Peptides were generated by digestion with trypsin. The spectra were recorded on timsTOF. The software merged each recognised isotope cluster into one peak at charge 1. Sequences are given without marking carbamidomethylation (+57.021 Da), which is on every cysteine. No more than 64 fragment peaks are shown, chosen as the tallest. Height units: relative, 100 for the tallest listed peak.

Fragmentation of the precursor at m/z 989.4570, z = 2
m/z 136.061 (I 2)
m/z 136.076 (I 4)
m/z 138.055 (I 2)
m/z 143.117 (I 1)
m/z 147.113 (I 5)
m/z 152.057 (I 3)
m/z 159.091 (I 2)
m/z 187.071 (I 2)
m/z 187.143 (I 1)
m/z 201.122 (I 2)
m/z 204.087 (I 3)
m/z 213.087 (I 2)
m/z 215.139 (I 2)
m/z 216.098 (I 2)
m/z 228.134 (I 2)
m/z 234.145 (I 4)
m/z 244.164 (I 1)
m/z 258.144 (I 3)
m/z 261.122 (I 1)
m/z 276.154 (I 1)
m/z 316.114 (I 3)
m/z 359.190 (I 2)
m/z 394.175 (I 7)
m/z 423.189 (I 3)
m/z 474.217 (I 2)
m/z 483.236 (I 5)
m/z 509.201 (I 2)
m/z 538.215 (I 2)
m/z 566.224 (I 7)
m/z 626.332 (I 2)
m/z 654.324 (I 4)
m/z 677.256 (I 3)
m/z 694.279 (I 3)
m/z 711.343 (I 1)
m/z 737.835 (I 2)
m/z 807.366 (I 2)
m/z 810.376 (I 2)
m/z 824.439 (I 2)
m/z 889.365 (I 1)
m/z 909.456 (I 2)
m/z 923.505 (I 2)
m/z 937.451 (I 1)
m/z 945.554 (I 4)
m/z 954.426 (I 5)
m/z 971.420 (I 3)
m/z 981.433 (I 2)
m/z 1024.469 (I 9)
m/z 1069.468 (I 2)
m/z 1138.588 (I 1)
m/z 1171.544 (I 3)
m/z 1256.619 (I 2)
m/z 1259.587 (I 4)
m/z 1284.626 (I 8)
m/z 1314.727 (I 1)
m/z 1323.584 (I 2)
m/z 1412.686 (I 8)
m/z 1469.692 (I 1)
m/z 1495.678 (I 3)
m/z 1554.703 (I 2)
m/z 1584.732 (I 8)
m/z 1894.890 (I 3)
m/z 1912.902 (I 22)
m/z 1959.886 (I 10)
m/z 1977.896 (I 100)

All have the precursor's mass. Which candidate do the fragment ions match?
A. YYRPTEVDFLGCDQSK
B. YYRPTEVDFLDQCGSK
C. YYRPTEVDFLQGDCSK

The answer is C, YYRPTEVDFLQGDCSK.

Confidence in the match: firm
Assignments:
1977.896 → precursor
1024.469 → b8
1584.732 → b13
1412.686 → b11
1284.626 → b10
394.175 → y3
566.224 → y5
954.426 → y8
147.113 → y1
483.236 → b3
136.076 → immonium Y
234.145 → y2
1171.544 → b9
677.256 → y6-NH3
1495.678 → y13
694.279 → y6
807.366 → y7
909.456 → b7
810.376 → b6
1069.468 → y9
509.201 → y4
1469.692 → b12